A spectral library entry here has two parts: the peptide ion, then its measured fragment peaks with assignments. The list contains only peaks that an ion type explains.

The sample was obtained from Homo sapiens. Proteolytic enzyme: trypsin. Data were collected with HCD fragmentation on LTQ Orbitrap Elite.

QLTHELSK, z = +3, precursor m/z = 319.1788
101.07 59 [a1], 102.06 137 [Imm-E], 110.07 341 [Imm-H], 129.10 999 [y1-H2O], 130.09 310 [y1-NH3], 147.11 375 [y1], 216.14 94 [y2-H2O], 225.12 81 [b2-NH3]
234.14 263 [y2], 296.15 183 [b5-H2O 2+], 307.17 324 [y5 2+], 313.17 204 [p-H2O 3+], 325.19 52 [b3-H2O], 347.23 87 [y3], 348.69 86 [y6-H2O 2+], 357.69 273 [y6 2+]
368.16 92 [int THE], 458.26 63 [y4-H2O], 462.24 89 [b4-H2O], 463.23 119 [b4-NH3], 476.27 119 [y4], 592.28 171 [b5-NH3]
Est. probability: 99%

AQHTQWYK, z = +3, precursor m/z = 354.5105
101.07 204 [Imm-Q], 110.07 516 [Imm-H], 129.10 999 [y1-H2O], 130.09 595 [y1-NH3], 136.08 725 [Imm-Y], 147.11 754 [y1], 159.09 347 [Imm-W], 183.08 93 [b2-NH3]
240.12 87 [y3-NH3 2+], 292.17 86 [y2-H2O], 310.18 523 [y2], 422.71 102 [y6-H2O 2+], 423.20 107 [y6-NH3 2+], 431.71 149 [y6 2+], 486.74 376 [y7-H2O 2+], 496.25 370 [y3]
607.29 219 [y4-NH3], 624.31 87 [y4], 725.36 294 [y5]
Est. probability: 99%

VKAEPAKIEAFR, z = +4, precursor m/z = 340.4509
102.06 168 [Imm-E], 120.08 398 [Imm-F], 141.10 164 [b3-H2O 2+], 158.09 99 [y1-NH3], 175.12 561 [y1], 228.17 147 [b2], 297.19 155 [int PAK], 299.21 87 [b3]
305.16 95 [y2-NH3], 311.18 248 [y8 3+], 322.19 552 [y2], 329.18 126 [int KAE], 382.23 292 [y6 2+], 393.23 635 [y3], 409.23 112 [y7-NH3 2+], 417.75 207 [y7 2+]
420.57 71 [y11 3+], 466.27 415 [y8 2+], 504.26 252 [y4-H2O], 521.79 229 [y9-H2O 2+], 522.27 954 [y4], 635.35 999 [y5], 763.44 278 [y6], 834.48 196 [y7]
Est. probability: 99%

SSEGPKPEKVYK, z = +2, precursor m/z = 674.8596
102.06 107 [Imm-E], 129.10 817 [y1-H2O], 130.09 265 [y1-NH3], 136.08 183 [Imm-Y], 147.08 119 [a2], 147.11 597 [y1], 155.08 52 [int GP], 157.06 58 [b2-H2O]
175.07 171 [b2], 226.15 350 [int PK], 283.18 164 [int GPK], 286.10 129 [b3-H2O], 292.17 216 [y2-H2O], 310.18 999 [y2], 343.12 63 [b4-H2O], 355.20 88 [int KPE]
361.14 63 [b4], 409.25 156 [y3], 494.80 62 [y8 2+], 511.27 189 [b10-H2O 2+], 514.30 59 [y9-H2O 2+], 520.28 179 [b10 2+], 523.31 443 [y9 2+], 537.35 86 [y4]
578.82 80 [y10-H2O 2+], 586.28 74 [b6], 601.80 211 [b11 2+], 617.33 68 [int PEKVY], 631.34 75 [y11 2+], 665.85 363 [p-H2O 2+], 679.41 57 [int PKPEKV], 763.43 362 [y6]
812.38 130 [b8], 940.48 232 [b9], 988.58 92 [y8], 1011.55 117 [a10], 1021.53 255 [b10-H2O], 1039.54 430 [b10], 1045.60 106 [y9], 1174.61 54 [a11]
1202.60 224 [b11]
Est. probability: 99%

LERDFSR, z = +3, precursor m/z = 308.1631
102.06 31 [Imm-E], 112.09 44 [Imm-R-NH3], 120.08 68 [Imm-F], 158.09 57 [y1-NH3], 175.12 136 [y1], 215.14 21 [a2], 245.12 19 [y2-NH3], 257.64 17 [b4 2+]
262.15 110 [y2], 272.14 13 [int RD], 286.15 33 [int ER], 332.16 32 [y5-NH3 2+], 340.68 238 [y5 2+], 383.17 14 [int ERD-H2O], 391.20 11 [y3-H2O], 396.19 246 [y6-H2O 2+]
401.18 64 [int ERD], 405.20 999 [y6 2+], 409.22 116 [y3], 419.21 21 [int RDF], 506.23 18 [y4-H2O], 524.25 110 [y4], 548.25 25 [int ERDF]
Est. probability: 99%

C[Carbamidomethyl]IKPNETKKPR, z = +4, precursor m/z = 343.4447
102.06 76 [Imm-E], 133.04 194 [a1], 136.59 62 [y2 2+], 175.12 313 [y1], 192.12 59 [y3-NH3 2+], 200.64 36 [y3 2+], 212.10 114 [int PN], 230.15 76 [int TK]
242.19 38 [int IK], 246.13 295 [a2], 255.15 48 [y2-NH3], 257.20 38 [int KK], 264.68 58 [y4 2+], 272.17 999 [y2], 274.12 52 [b2], 315.21 160 [y5 2+]
323.85 105 [y8 3+], 338.94 96 [p-H2O 4+], 339.19 174 [p-NH3 4+], 339.44 115 [p-NH3 4+ isotope], 341.15 82 [int PNE], 366.55 200 [y9 3+], 370.72 121 [y6-H2O 2+], 379.73 47 [y6 2+]
385.19 82 [b3-NH3], 400.27 307 [y3], 404.25 48 [y10 3+], 428.24 70 [y7-NH3 2+], 436.75 162 [y7 2+], 476.27 49 [y8-H2O 2+], 476.77 194 [y8-NH3 2+], 482.25 35 [b4-NH3]
485.28 952 [y8 2+], 528.36 96 [y4], 549.33 88 [y9 2+], 570.29 56 [int PNETK], 629.41 89 [y5], 698.38 79 [int PNETKK], 758.45 59 [y6]
Est. probability: 99%